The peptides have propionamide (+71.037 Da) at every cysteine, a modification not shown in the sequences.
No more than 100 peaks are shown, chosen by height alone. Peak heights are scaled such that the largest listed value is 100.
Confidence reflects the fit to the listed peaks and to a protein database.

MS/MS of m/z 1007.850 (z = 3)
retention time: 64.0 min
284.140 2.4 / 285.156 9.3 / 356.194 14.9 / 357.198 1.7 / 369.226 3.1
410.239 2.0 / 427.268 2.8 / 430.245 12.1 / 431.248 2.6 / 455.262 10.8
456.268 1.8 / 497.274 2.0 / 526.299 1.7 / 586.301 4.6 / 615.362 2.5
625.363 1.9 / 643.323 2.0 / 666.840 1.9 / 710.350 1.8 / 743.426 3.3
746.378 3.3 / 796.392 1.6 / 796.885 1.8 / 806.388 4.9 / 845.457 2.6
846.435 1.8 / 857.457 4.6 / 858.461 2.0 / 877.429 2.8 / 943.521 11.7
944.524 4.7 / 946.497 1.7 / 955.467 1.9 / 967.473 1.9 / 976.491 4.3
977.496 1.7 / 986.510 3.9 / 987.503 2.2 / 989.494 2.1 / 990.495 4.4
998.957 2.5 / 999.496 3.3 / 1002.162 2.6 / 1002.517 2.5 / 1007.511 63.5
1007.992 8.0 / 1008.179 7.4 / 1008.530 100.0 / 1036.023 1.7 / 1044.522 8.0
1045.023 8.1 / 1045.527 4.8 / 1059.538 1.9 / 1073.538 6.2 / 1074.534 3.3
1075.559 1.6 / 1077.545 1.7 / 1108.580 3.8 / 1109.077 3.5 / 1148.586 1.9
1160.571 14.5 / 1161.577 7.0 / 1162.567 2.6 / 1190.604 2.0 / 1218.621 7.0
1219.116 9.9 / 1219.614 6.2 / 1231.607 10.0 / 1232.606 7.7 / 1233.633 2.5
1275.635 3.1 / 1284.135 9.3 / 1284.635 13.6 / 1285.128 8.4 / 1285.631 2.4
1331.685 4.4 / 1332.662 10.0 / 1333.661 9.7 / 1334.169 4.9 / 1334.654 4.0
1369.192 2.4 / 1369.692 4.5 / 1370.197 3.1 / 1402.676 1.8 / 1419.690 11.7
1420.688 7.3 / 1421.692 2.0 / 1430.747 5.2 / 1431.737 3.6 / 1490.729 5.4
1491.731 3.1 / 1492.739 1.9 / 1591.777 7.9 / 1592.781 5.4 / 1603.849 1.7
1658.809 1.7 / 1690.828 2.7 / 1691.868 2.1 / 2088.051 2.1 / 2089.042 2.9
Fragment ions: 430.245 -> y3, 615.362 -> y5, 743.426 -> y7, 857.457 -> y8, 986.510 -> y9, 1073.538 -> y10, 1160.571 -> y11, 1231.607 -> y12, 1332.662 -> y13, 666.840 -> y13++, 1419.690 -> y14, 710.350 -> y14++, 1490.729 -> y15, 1591.777 -> y16, 796.392 -> y16++, 1690.828 -> y17, 967.473 -> y20++, 2088.051 -> y22, 1044.522 -> y22++, 1108.580 -> y23++, 1218.621 -> y25++, 1284.135 -> y26++, 1369.192 -> y28++, 285.156 -> b3, 356.194 -> b4, 455.262 -> b5, 586.301 -> b6, 643.323 -> b7, 806.388 -> b8, 1331.685 -> b14, 1430.747 -> b15, 1402.676 -> y14-NH3, 1036.023 -> y22-NH3++, 1275.635 -> y26-NH3++, 427.268 -> a5, 1002.162 -> parent-NH3+++, 284.140 -> internal PW, 497.274 -> internal PGSGVV, 357.198 -> b4 13C, 431.248 -> y3 13C, 456.268 -> b5 13C, 858.461 -> y8 13C, 1045.023 -> y22++ 13C, 1045.527 -> y22++ 13C2, 1074.534 -> y10 13C, 1109.077 -> y23++ 13C, 1161.577 -> y11 13C, 1219.116 -> y25++ 13C, 1219.614 -> y25++ 13C2, 1232.606 -> y12 13C, 1284.635 -> y26++ 13C, 1285.128 -> y26++ 13C2, 1285.631 -> y26++ 13C3, 1333.661 -> y13 13C, 1334.654 -> y13 13C2, 1369.692 -> y28++ 13C, 1370.197 -> y28++ 13C2, 1420.688 -> y14 13C, 1421.692 -> y14 13C2, 1491.731 -> y15 13C, 1492.739 -> y15 13C2, 1592.781 -> y16 13C, 2089.042 -> y22 13C
First choice: GVQAVMGYKPGSGVVTASTASSENGAGKPWK
Conf.: high
Mods: none
Monoisotopic mass: 3020.5026 Da
Cleavages seen: 21 of 30
Organism: Homo sapiens
Order taken from the database: G1-Q3, P10-G11, S12-V14, G25-A26, G27-K28, P29-K31

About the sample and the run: This sample is of Homo sapiens origin. Cleavage enzyme: trypsin. Mass spectrometer Q Exactive HF, fragmentation HCD.